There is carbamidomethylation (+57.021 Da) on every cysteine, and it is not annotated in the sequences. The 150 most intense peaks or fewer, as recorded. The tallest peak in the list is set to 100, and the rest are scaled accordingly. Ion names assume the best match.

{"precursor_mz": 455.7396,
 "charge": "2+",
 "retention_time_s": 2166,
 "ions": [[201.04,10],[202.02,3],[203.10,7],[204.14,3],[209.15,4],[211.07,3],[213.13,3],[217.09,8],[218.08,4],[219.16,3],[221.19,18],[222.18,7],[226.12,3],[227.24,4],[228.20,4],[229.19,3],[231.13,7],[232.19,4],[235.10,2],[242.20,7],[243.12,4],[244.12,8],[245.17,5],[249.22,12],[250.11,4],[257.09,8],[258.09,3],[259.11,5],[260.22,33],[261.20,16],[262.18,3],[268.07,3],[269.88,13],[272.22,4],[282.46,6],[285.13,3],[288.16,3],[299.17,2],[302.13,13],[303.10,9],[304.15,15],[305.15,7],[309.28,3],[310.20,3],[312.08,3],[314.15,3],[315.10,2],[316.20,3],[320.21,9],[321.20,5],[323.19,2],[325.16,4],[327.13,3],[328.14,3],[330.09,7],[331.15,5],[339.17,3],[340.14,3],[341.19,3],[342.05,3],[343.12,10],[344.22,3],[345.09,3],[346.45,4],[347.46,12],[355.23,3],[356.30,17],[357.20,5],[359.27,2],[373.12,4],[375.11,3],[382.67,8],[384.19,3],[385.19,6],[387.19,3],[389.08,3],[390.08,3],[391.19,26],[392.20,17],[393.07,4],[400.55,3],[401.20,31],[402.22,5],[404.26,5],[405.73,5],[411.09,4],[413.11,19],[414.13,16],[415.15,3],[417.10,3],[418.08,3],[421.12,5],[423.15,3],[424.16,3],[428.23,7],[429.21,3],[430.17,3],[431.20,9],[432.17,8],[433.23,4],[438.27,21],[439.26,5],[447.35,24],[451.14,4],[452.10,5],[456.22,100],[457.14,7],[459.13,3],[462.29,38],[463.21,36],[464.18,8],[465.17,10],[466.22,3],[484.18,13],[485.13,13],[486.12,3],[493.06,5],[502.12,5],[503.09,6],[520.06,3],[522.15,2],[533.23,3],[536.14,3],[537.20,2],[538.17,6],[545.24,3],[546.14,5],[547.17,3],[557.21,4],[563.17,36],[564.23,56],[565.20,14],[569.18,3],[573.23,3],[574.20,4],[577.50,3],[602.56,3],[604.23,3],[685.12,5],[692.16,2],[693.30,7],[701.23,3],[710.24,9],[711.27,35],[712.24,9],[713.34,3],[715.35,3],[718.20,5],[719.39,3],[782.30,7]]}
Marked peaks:
b2 201.04
y2-H2O 242.20
y2 260.22
a3 320.21
b3-H2O 330.09
y3 391.19
b4-H2O 431.20
y4 462.29
b5-H2O 502.12
y5 563.17
y6 710.24
Putative peptide: EAFTAMIK - 98%
Elemental formula: C41H67N9O12S
Mass error: +1.8 ppm
Backbone bonds with an ion: 5 of 7
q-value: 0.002
Precursor neutral mass: 909.465 Da
Residues the ladder does not order: E1-A2, I7-K8

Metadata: Organism of origin: Bacillus subtilis subsp. subtilis NCIB 3610 = ATCC 6051 = DSM 10. Experimental condition: strain: NCIB 3610; material: pellicle biofilm cells; time: 28 h. Proteins were digested with trypsin. Precursor fragmentation: HCD. Fragment m/z values are accurate only to about 0.5.